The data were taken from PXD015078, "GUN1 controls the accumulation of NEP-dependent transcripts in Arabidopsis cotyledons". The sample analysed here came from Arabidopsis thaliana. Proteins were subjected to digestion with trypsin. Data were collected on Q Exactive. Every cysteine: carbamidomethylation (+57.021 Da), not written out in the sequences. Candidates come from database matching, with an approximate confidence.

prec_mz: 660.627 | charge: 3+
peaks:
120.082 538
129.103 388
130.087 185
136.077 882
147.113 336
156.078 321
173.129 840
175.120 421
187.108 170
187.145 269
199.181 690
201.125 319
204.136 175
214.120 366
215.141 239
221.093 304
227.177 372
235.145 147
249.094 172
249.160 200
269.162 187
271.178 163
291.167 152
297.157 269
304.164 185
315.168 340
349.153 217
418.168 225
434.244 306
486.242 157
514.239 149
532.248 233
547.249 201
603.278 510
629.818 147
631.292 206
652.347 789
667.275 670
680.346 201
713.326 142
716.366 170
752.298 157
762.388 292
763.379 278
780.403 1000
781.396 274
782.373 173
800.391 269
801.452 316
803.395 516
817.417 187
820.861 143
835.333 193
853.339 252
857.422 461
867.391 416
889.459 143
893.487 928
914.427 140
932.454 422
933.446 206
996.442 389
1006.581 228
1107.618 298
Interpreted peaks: y1 +R 175.120; y2 +E 304.164; y5 +SM(ox)E 667.275; y7 +SL 867.391; y8 +E 996.442; b2 +TM(ox) 249.094; y5-CH4SO 603.278; y6-CH4SO 716.366; y7-CH4SO 803.395; b7-H2O 752.298; b8-H2O 853.339; a2 221.093; imm. F 120.082
Top hit: TM(ox)EFSGTTIESLSM(ox)EER, 90%
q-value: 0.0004; Order taken from the database: T1-M2, E3-I9, S11-L12, S13-E15